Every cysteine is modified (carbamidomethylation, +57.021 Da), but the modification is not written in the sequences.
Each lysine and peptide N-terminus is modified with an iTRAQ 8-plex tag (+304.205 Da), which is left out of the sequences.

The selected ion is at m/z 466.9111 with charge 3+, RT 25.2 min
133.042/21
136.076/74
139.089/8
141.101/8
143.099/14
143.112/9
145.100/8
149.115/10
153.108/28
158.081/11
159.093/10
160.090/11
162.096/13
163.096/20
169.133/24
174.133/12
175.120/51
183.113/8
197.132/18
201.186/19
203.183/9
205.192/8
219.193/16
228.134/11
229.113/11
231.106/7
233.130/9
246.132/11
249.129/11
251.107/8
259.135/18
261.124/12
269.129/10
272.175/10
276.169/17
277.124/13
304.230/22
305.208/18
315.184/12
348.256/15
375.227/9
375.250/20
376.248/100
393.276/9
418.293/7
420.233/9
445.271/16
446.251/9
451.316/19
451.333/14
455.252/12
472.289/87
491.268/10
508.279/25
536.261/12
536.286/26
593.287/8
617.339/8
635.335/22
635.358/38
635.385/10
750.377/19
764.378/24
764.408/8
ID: ACLDYPVTR
Probability: 99%
Modified residues: only the fixed ones
Molecular formula: C54[13C]7H99N16[15N]O18S
Mass error: -11.8 ppm
Matched intensity: 46%
Cleavages seen: 7 of 8
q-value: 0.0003
From protein: PSI domain-containing protein (TAFA3, A0ABI7ZWQ5)
Location: 65-73
Taxon: Felis catus
Order taken from the database: P6-V7
Assignments: {"Y immonium": 136.076, "y1": 175.120, "y4-NH3^2+": 228.134, "internal YP-CO": 233.130, "internal YP": 261.124, "y2": 276.169, "a1": 348.256, "b1": 376.248, "y4-NH3": 455.252, "y4": 472.289, "a2": 508.279, "b2": 536.286, "y5-H2O": 617.339, "y5": 635.358, "y6": 750.377, "b4": 764.378}

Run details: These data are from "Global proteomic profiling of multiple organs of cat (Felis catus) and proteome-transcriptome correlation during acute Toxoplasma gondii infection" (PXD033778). Species of origin: Felis catus. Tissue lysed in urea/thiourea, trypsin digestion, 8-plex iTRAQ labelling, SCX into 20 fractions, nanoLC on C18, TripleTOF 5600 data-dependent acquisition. Recorded for this sample: time: 7 days post-infection. The digestion used trypsin. Analysis was carried out on TripleTOF 5600.